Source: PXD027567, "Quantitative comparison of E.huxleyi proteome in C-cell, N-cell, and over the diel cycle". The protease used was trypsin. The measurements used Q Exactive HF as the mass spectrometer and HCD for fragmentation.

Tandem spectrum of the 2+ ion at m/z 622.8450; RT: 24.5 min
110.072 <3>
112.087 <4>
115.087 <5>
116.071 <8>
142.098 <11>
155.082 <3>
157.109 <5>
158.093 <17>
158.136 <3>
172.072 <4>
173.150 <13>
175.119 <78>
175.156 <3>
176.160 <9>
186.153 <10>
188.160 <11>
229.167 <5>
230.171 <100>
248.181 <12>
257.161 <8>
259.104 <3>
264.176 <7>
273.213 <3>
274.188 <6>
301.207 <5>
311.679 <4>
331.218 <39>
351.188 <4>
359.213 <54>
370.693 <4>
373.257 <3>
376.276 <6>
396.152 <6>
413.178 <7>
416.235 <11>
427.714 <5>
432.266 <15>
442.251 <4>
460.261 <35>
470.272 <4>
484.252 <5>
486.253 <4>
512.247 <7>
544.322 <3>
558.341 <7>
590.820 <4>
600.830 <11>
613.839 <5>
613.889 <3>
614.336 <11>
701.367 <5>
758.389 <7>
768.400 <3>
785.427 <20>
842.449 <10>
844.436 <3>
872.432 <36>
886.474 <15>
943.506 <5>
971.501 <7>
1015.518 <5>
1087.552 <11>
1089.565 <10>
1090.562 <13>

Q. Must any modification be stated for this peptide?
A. Modified: yes (a TMT 6/10/11-plex tag on the N-terminus).

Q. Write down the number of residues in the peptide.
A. It has 10 residues.

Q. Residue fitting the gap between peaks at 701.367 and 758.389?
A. Taking the difference yields 57.022, in agreement with glycine (G), residue mass 57.021.

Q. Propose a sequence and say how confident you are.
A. [TMT6plex]-ETPGSGNVVR
Estimated probability: 0.99

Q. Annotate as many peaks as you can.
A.
whole tag	230.171
y1	175.119
b1	359.213
a1	331.218
b7	872.432
b2	460.261
y8	785.427
y1-17	158.093
a2	432.266
y9	886.474
b4	614.336
y2-17	257.161
b6	758.389
b8	971.501
PGSGN internal	413.178
PGSGNV internal	512.247
y2	274.188
y1-18	157.109
b5	701.367
precursor-18^2	613.839
a8	943.506
immonium R-17	112.087
y4-17	470.272
GN internal	172.072
b2-18	442.251
y8-17	768.400
a7	844.436
y3	373.257
PG internal	155.082
y5	544.322
SGN internal	259.104